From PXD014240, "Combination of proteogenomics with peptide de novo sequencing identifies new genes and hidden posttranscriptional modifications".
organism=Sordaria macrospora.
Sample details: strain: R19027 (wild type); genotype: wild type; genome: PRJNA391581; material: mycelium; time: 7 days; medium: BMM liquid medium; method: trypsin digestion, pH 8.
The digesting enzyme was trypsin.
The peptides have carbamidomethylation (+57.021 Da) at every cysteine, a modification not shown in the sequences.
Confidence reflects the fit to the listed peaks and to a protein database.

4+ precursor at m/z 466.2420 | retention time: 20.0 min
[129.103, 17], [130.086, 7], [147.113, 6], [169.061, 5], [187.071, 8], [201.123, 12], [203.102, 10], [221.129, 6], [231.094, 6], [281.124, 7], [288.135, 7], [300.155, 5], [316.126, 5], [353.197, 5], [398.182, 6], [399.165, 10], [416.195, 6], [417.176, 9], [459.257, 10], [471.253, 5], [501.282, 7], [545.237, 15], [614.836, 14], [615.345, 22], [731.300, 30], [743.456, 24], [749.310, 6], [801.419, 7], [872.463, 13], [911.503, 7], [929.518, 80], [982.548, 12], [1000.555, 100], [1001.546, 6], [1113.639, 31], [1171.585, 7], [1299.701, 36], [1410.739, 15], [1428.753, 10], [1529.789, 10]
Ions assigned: 129.103 -> y1-H2O, 130.086 -> y1-NH3, 147.113 -> y1, 169.061 -> b2-NH3, 187.071 -> int. AD, 221.129 -> y5-H2O++, 300.155 -> int. ADL, 316.126 -> b3-NH3, 416.195 -> b4-H2O, 417.176 -> b4-NH3, 459.257 -> y5, 545.237 -> b5-H2O, 614.836 -> y12++, 731.300 -> b7-H2O, 743.456 -> y7, 749.310 -> b7, 911.503 -> y9-H2O, 929.518 -> y9, 982.548 -> y10-H2O, 1000.555 -> y10, 1113.639 -> y11, 1299.701 -> y13, 1410.739 -> y14-H2O, 1428.753 -> y14, 1529.789 -> y15
Interpretation: QGFTEADLAGEKRPGGTK, 99%
PTMs: none; Elemental formula: C79H128N24O28; Monoisotopic mass: 1860.9330 Da; Precursor mass error: +3.2 ppm; Explained intensity: 78%; Backbone bonds with an ion: 10 of 17; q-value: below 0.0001; Source protein: RSC complex subunit Rsc7 (SMACR_02795, A0A8S9A1W3); Location: 287-304; Neutral mass: 1860.939 Da